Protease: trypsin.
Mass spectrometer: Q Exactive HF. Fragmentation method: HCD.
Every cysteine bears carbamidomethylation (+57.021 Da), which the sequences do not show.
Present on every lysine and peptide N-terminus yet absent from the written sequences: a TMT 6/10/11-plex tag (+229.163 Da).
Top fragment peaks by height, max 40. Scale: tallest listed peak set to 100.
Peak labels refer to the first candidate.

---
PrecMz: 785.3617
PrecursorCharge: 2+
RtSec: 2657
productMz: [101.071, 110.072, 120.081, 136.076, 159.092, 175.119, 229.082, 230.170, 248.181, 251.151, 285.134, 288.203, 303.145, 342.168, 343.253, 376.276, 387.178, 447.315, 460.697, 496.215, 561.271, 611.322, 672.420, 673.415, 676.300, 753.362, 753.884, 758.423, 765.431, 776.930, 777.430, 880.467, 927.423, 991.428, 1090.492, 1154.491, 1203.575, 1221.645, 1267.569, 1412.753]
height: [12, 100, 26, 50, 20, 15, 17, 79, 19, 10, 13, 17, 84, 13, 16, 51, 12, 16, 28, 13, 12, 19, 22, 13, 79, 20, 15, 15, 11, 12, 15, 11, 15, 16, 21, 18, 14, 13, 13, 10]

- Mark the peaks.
  303.15 → y2 +HF
561.27 → b3 +ESD
676.30 → b4 +D
991.43 → b7 +PM(+15.99)A
1154.49 → b8 +Y
1267.57 → b9 +I
285.13 → y2-H2O
496.22 → y8-H2O++
927.42 → b7-CH4SO
1090.49 → b8-CH4SO
1203.58 → b9-CH4SO
753.36 → prec-CH4SO++
251.15 → internal IH
110.07 → immonium H
120.08 → immonium F
136.08 → immonium Y
230.17 → tag ion

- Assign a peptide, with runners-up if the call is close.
  ESDDPM(+15.99)AYIHF - 95%

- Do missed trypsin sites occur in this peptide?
  No.

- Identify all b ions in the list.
  b3, b4, b7, b8 and b9.

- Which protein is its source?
  Endoplasmin (Hsp90b1, Q66HD0), residues 365 to 375.

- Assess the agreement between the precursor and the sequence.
  Calc. m/z 785.3583, error +4.4 ppm.